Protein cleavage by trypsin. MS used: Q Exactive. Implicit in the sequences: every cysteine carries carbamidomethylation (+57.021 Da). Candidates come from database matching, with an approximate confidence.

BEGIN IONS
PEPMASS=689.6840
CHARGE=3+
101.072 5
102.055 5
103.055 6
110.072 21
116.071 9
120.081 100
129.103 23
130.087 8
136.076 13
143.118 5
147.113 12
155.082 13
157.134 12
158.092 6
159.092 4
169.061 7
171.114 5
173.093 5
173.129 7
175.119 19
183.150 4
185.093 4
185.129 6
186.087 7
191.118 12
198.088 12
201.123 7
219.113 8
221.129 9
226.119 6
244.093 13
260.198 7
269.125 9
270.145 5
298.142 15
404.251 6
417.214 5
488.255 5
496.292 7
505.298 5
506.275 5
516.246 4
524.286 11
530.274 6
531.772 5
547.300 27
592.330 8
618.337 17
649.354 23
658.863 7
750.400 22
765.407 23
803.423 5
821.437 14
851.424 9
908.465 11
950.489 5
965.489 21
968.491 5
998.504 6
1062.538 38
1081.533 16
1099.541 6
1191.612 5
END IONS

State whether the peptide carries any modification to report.
The answer is no.

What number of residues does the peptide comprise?
Length: 20 residues.

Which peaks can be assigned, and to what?
102.055 = E immonium; 110.072 = H immonium; 120.081 = F immonium; 129.103 = y1-H2O; 130.087 = y1-NH3; 147.113 = y1; 155.082 = int AT-H2O; 157.134 = a2; 173.093 = int AT; 173.129 = int SI-CO; 185.129 = b2; 191.118 = int FA-CO; 201.123 = int SI; 219.113 = int FA; 260.198 = y2; 404.251 = y4; 417.214 = b8-H2O++; 496.292 = a5; 505.298 = y5; 506.275 = b5-H2O; 524.286 = b5; 592.330 = y6; 649.354 = y7; 750.400 = y8; 803.423 = y9-H2O; 821.437 = y9; 851.424 = b8; 950.489 = y10-H2O; 998.504 = b9; 1081.533 = b10-H2O; 1099.541 = b10

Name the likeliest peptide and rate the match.
ALTTHPTEFTFATGSTGSIK [0.99]